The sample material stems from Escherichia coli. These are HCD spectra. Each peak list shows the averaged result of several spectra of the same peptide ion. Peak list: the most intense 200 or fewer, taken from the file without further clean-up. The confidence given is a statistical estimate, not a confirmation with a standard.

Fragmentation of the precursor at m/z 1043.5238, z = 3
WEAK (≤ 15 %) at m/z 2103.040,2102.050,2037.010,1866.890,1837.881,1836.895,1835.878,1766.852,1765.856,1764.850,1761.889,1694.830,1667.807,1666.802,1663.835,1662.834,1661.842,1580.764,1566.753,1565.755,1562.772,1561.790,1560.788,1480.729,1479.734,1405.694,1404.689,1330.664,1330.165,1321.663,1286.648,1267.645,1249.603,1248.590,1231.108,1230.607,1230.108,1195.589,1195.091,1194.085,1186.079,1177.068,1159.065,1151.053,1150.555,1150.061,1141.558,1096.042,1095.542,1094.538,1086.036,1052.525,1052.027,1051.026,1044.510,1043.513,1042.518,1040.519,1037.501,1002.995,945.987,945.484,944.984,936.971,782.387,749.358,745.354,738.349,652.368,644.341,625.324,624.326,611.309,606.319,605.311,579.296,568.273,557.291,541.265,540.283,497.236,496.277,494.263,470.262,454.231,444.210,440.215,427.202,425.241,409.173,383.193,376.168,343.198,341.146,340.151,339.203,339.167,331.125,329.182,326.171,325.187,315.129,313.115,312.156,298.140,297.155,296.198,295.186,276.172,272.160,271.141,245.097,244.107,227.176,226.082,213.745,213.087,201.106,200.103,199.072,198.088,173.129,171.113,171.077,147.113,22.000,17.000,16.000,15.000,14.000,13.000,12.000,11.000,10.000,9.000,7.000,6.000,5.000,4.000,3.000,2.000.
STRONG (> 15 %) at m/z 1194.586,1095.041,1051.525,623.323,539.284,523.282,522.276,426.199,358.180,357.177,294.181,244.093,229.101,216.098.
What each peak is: {"147.113": "y1", "171.113": "internal GL", "200.103": "internal AQ", "201.106": "internal PM-CO", "213.087": "internal PN[+0.9840]", "216.098": "a2", "226.082": "b2-H2O", "227.176": "internal LL", "229.101": "internal PM", "244.093": "b2", "245.097": "b2 13C", "271.141": "internal AAQ", "272.160": "internal SLA", "276.172": "y2-H2O", "294.181": "y2", "295.186": "y2 13C", "329.182": "a3", "339.167": "b3-H2O", "340.151": "b3-NH3", "341.146": "internal PN[+0.9840]Q", "343.198": "internal SLAA", "357.177": "b3", "358.180": "internal AAQS", "376.168": "internal PMF", "383.193": "internal PN[+0.9840]GL", "440.215": "internal PN[+0.9840]QV", "444.210": "internal N[+0.9840]QVT", "470.262": "b4", "522.276": "y4", "523.282": "y4 13C", "539.284": "b5-H2O", "540.283": "b5-H2O 13C", "541.265": "internal PN[+0.9840]QVT", "557.291": "b5", "605.311": "y5-H2O", "606.319": "y5-H2O 13C", "623.323": "y5", "624.326": "y5 13C", "625.324": "y5 13C2", "652.368": "b6-H2O", "738.349": "y6", "936.971": "y17-NH3++", "945.484": "y17++", "945.987": "y17++ 13C", "1002.995": "y18++", "1037.501": "y9", "1051.525": "y19++", "1052.027": "y19++ 13C", "1052.525": "y19++ 13C2", "1086.036": "y20-H2O++", "1095.041": "y20++", "1095.542": "y20++ 13C", "1096.042": "y20++ 13C2", "1150.061": "y21-H2O++", "1150.555": "y21-NH3++", "1151.053": "y21-NH3++ 13C", "1159.065": "y21++", "1186.079": "y22-NH3++", "1194.586": "y22++", "1195.091": "y22++ 13C", "1195.589": "y22++ 13C2", "1230.108": "y23++", "1230.607": "y23++ 13C", "1231.108": "y23++ 13C2", "1249.603": "y11", "1286.648": "y24++", "1321.663": "y25-NH3++", "1330.165": "y25++", "1330.664": "y25++ 13C", "1561.790": "y14", "1562.772": "y14 13C", "1662.834": "y15", "1663.835": "y15 13C", "1761.889": "y16", "2102.050": "y19", "2103.040": "y19 13C"}
Proposed sequence: NELLSLAAQSPN[+0.9840]QVTGVRPN[+0.9840]GLEDTPMFK
Estimated probability: 0.99
Explained intensity: 72%
Cleavages seen: 21 of 28
Protein: Multidrug resistance protein MdtF (mdtF, P37637)
Organism: Escherichia coli
Order not shown by the fragments: N1-E2, G16-R18, P19-N20, G21-E23, P26-M27